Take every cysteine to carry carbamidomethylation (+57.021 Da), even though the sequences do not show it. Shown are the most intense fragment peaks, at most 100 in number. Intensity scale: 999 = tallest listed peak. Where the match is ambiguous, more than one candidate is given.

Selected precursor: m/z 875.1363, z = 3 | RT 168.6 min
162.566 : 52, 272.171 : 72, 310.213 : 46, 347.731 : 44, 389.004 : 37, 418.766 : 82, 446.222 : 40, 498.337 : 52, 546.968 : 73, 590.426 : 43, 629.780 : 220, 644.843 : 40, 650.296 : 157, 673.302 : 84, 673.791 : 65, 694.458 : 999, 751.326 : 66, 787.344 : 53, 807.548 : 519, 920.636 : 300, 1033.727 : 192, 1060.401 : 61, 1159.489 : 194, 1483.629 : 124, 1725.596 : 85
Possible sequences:
* [Gln->pyro-Glu]-QLES[Phospho]PKPGCVVSSSALLLPVLLPR	0.90
Modified residues: cyclisation to pyroglutamate on the N-terminus and phosphorylation on S4
Chemical formula: C115H196N29O36PS
Monoisotopic mass: 2622.3856 Da
Bond coverage: 10 of 23
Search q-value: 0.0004
Observed mass: 2622.387 Da
Order taken from the database: Q1-C9, S13-A15, P19-V20, P23-R24
Annotation:
694.458 y6
807.548 y7
920.636 y8
629.780 b11++
1159.489 b10
1033.727 y9
673.302 b12++
272.171 y2
751.326 b14-H2O++
1060.401 b9
787.344 b15-NH3++
498.337 y4
310.213 internal-LPV
347.731 y6++

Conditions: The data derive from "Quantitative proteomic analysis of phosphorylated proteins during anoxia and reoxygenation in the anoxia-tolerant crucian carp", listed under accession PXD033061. The analysed material came from Carassius carassius. Sample details: material: brain; extract: phosphopeptides (TiO2 enrichment). Proteolysis: trypsin. The instrument used was Q Exactive.